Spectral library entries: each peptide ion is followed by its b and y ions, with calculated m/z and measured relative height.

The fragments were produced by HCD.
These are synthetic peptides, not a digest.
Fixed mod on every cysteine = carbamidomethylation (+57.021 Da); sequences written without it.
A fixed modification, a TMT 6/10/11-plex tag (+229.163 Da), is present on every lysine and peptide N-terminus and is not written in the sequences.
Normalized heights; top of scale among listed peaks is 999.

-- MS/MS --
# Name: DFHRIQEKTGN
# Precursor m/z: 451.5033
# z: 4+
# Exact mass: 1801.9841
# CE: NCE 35
#M/Z,Int.,Annotation
133.061,500,y1
190.082,160,y2
262.480,40,b4^3
291.130,50,y3
300.175,20,b5^3
315.166,40,b3^2
342.861,170,b6^3
345.197,999,b1
385.875,260,b7^3
393.216,210,b4^2
449.758,80,b5^2
492.266,180,b2
504.961,709,b8^3
513.788,250,b6^2
538.644,300,b9^3
557.651,559,b10^3
578.309,230,b7^2
587.841,110,y8^2
629.324,30,b3
656.370,50,y9^2

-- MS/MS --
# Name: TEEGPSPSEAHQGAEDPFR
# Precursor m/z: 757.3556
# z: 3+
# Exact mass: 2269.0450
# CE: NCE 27
#M/Z,Int.,Annotation
175.119,70,y1
331.218,20,b1
419.240,999,y3
460.260,40,b2
528.747,170,y9^2
534.267,50,y4
564.265,90,y10^2
589.303,80,b3
628.786,20,y11^2
646.325,70,b4
663.310,40,y5
676.320,230,b11^2
720.829,100,y13^2
734.347,30,y6
740.349,400,b12^2
743.377,20,b5
768.860,80,b13^2
791.368,300,y7
804.379,70,b14^2
830.409,200,b6
841.382,40,y16^2
868.900,70,b15^2
905.903,10,y17^2
919.427,180,y8
926.413,839,b16^2
970.424,10,y18^2
1014.494,20,b8
1048.474,20,b18^2
1056.486,80,y9
1127.523,30,y10
1143.537,70,b9
1214.574,140,b10
1351.633,10,b11

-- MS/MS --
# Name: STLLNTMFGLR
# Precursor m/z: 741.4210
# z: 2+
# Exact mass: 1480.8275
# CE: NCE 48
#M/Z,Int.,Annotation
175.119,889,y1
288.203,90,y2
317.202,460,b1
345.224,130,y3
418.250,719,b2
476.258,30,y8^2
492.293,120,y4
531.334,999,b3
623.333,90,y5
644.418,599,b4
724.381,70,y6
758.461,500,b5
838.424,70,y7
859.509,190,b6
951.508,80,y8
990.549,30,b7
1064.592,50,y9
1165.640,20,y10

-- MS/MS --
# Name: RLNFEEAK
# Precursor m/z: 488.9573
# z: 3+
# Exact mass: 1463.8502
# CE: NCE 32
#M/Z,Int.,Annotation
193.639,110,b1^2
224.160,50,y2^2
250.181,40,b2^2
307.203,160,b3^2
376.276,579,y1
380.737,80,b4^2
386.271,50,b1
445.258,939,b5^2
447.313,979,y2
509.780,559,b6^2
545.298,150,b7^2
576.355,999,y3
613.398,40,b3
705.398,330,y4
760.467,30,b4
852.466,80,y5
889.509,70,b5
966.509,60,y6
1018.552,100,b6
1079.593,40,y7
1089.589,40,b7

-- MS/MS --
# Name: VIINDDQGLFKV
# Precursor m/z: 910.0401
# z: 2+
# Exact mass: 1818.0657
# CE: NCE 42
#M/Z,Int.,Annotation
329.239,999,b1
442.323,649,b2
475.344,210,y2
555.407,200,b3
622.413,200,y3
669.450,80,b4
735.497,70,y4
784.477,110,b5
792.518,100,y5
899.504,170,b6
920.577,70,y6
1027.562,60,b7
1035.604,60,y7
1084.584,100,b8
1197.668,30,b9
1264.673,60,y9
1377.758,40,y10

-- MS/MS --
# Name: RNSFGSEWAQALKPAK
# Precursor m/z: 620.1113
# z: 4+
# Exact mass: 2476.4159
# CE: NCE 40
#M/Z,Int.,Annotation
193.639,30,b1^2
250.661,30,b2^2
272.686,30,y3^2
294.177,40,b3^2
376.276,450,y1
396.222,40,b5^2
439.738,80,b6^2
447.313,130,y2
451.315,170,y4^2
500.314,10,b2
504.259,490,b7^2
507.857,170,y5^2
543.376,320,y6^2
544.366,999,y3
563.003,10,y11^3
587.346,30,b3
597.299,240,b8^2
607.405,200,y7^2
632.817,190,b9^2
642.924,250,y8^2
645.360,60,b13^3
696.847,300,b10^2
732.365,120,b11^2
734.415,20,b4
735.964,70,y9^2
788.907,50,b12^2
791.436,50,b5
800.485,50,y10^2
844.001,20,y11^2
872.512,20,y12^2
878.468,50,b6
901.624,60,y4
967.536,30,b13^2
1007.511,280,b7
1014.708,20,y5
1046.583,10,y15^2
1193.590,40,b8
1264.627,60,b9
1392.686,10,b10
1463.723,10,b11
1576.807,20,b12

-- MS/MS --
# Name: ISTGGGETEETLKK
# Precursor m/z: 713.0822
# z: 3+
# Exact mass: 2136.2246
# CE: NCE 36
#M/Z,Int.,Annotation
343.254,410,b1
367.270,70,y2^2
376.276,300,y1
423.812,110,y3^2
430.286,170,b2
474.336,320,y4^2
531.334,130,b3
538.858,240,y5^2
588.355,80,b4
603.379,70,y6^2
645.377,70,b5
653.903,240,y7^2
702.398,80,b6
718.424,80,y8^2
733.534,150,y2
746.935,50,y9^2
775.445,120,y10^2
803.956,250,y11^2
831.441,200,b7
846.618,70,y3
854.480,280,y12^2
881.485,210,b13^2
897.996,999,y13^2
932.489,120,b8
947.665,110,y4
1061.531,130,b9
1076.708,70,y5
1190.574,90,b10
1205.751,50,y6
1291.621,30,b11
1606.905,20,y11

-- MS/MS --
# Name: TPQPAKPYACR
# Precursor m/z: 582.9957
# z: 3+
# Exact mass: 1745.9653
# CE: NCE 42
#M/Z,Int.,Annotation
175.119,559,y1
331.218,999,b1
335.150,70,y2
406.187,40,y3
512.284,60,y6^2
541.342,320,b6^2
547.803,40,y7^2
556.329,370,b3
596.329,490,y8^2
660.358,50,y9^2
666.303,500,y5
708.885,290,y10^2
724.419,50,b5
1023.561,50,y6
1191.651,200,y8

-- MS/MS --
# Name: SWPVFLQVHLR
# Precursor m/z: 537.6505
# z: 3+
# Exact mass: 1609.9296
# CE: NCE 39
#M/Z,Int.,Annotation
175.119,230,y1
213.135,60,y3^2
262.669,20,y4^2
288.203,110,y2
317.202,130,b1
383.240,50,y6^2
425.262,250,y3
503.282,999,b2
524.330,360,y4
600.334,60,b3
652.389,490,y5
699.403,599,b4
765.473,350,y6
846.471,260,b5
912.541,350,y7
959.555,30,b6
1011.610,30,y8

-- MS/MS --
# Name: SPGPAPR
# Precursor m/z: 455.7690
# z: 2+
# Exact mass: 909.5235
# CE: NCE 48
#M/Z,Int.,Annotation
175.119,300,y1
272.172,240,y2
317.202,460,b1
440.262,100,y4
471.276,999,b3
497.283,110,y5
594.336,240,y6
639.366,80,b5